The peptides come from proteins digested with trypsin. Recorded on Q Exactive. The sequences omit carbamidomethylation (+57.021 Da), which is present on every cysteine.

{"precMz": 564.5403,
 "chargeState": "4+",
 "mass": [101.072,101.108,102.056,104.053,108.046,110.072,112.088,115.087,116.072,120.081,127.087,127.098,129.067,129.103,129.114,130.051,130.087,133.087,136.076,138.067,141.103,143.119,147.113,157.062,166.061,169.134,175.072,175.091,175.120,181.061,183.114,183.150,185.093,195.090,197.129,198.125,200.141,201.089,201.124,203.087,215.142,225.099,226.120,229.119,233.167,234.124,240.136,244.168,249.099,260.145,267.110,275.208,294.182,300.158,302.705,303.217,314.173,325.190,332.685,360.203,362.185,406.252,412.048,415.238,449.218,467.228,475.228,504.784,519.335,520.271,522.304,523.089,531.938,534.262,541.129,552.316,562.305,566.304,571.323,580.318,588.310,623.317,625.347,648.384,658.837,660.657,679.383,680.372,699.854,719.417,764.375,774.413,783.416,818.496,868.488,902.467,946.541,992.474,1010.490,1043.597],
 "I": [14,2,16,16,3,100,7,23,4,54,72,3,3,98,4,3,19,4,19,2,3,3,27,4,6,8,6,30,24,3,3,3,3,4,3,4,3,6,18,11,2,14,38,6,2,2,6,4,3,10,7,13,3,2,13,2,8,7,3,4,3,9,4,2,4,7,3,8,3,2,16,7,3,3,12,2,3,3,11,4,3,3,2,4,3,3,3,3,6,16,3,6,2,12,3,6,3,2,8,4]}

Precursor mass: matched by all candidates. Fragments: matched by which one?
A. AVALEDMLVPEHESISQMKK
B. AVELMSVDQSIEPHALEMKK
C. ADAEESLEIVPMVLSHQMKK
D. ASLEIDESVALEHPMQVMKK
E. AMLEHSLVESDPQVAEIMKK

Option E: AMLEHSLVESDPQVAEIMKK.

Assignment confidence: 0.99
Peaks accounted for:
- immonium Q, 101.07
- immonium K, 101.11
- immonium E, 102.06
- immonium M, 104.05
- immonium H, 110.07
- y1-H2O, 129.10
- y1-NH3, 130.09
- y1, 147.11
- a2, 175.09
- b2, 203.09
- y2, 275.21
- internal VAE, 300.16
- internal AEI, 314.17
- internal PQV, 325.19
- y6^2+, 360.20
- y3, 406.25
- internal LEHS, 467.23
- y4, 519.34
- y9^2+, 522.30
- y11^2+, 623.32
- y5, 648.38
- y6, 719.42
- b7-H2O, 764.38
- y7, 818.50
- y8, 946.54
- b9-H2O, 992.47
- b9, 1010.49
- y9, 1043.60